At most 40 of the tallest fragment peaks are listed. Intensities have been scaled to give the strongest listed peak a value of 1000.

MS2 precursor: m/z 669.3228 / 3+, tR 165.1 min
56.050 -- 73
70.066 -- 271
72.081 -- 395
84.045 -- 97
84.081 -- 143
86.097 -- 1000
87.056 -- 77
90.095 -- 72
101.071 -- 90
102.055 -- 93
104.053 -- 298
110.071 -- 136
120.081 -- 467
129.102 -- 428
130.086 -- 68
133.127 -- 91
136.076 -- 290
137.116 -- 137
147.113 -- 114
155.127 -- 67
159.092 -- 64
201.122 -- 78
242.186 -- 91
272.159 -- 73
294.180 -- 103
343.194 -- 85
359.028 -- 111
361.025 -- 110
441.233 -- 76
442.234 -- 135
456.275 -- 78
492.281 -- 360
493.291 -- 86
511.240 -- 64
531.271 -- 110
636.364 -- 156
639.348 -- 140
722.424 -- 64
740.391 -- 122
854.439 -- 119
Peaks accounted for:
* 70.07 = immonium P
* 84.05 = immonium Q-NH3
* 84.08 = immonium K-NH3
* 86.10 = immonium L/I
* 87.06 = immonium N
* 101.07 = immonium Q
* 104.05 = immonium M
* 120.08 = immonium F
* 129.10 = y1-H2O
* 130.09 = y1-NH3
* 147.11 = y1
* 242.19 = b2
* 294.18 = y2
* 492.28 = y4
* 511.24 = b9^2
* 639.35 = y5
* 740.39 = y6
* 854.44 = y7
Sequences that fit: {"LKQM(ox)FGNADMNTFPTFK": "80%", "LKQMFGNADM(ox)NTFPTFK": "15%"}
Too few site-determining ions to place the modification firmly.
Protein: ATP synthase peripheral stalk subunit F6, mitochondrial (ATP5PF, P18859)
Location: 78-94

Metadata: Origin (species): Homo sapiens. Conditions of this sample: strain: U2OS; material: cells; method: SILAC labelling, Q Exactive. Cleaved with trypsin. Spectra were acquired by HCD fragmentation.